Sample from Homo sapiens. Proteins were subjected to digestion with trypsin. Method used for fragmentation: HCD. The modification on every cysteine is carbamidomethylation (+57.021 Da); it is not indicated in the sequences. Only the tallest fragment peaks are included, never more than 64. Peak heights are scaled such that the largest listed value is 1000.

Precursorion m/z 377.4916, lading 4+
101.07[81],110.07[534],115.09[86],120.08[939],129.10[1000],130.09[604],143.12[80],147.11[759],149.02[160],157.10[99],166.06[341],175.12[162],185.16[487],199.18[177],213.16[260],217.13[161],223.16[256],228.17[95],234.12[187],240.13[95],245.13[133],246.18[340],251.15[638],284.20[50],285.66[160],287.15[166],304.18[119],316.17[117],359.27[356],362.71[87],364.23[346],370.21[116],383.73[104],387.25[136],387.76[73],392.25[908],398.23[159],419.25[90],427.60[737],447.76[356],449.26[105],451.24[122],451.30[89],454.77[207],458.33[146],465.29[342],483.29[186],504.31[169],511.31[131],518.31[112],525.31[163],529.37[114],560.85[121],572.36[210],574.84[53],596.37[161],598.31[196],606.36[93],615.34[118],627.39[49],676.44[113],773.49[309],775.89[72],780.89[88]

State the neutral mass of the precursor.
Using (m/z − 1.00728) × 4, the mass is 1505.937 Da.

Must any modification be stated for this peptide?
No, nothing to report.

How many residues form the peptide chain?
It contains 13 residues.

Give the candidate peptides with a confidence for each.
IIHLEKPFAVLVK [almost certain, 99%]

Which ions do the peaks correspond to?
147.11,y1
246.18,y2
359.27,y3
458.33,y4
529.37,y5
676.44,y6
773.49,y7
387.25,y7^2+
451.30,y8^2+
572.36,y10^2+
427.60,y11^3+
465.29,y12^3+
364.23,b3
606.36,b5
525.31,b9^2+
574.84,b10^2+
129.10,y1-H2O
130.09,y1-NH3
228.17,y2-H2O
199.18,a2
185.16,int VL-CO
213.16,int VL
217.13,int PF-CO
223.16,int IH-CO
245.13,int PF
251.15,int IH
284.20,int AVL
316.17,int PFA
627.39,int PFAVLV
110.07,imm(H)
120.08,imm(F)

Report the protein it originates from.
Chromosome transmission fidelity protein 8 homolog (CHTF8, P0CG13), residues 63 to 75.

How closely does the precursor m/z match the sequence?
Calc. m/z 377.4906, error +2.6 ppm.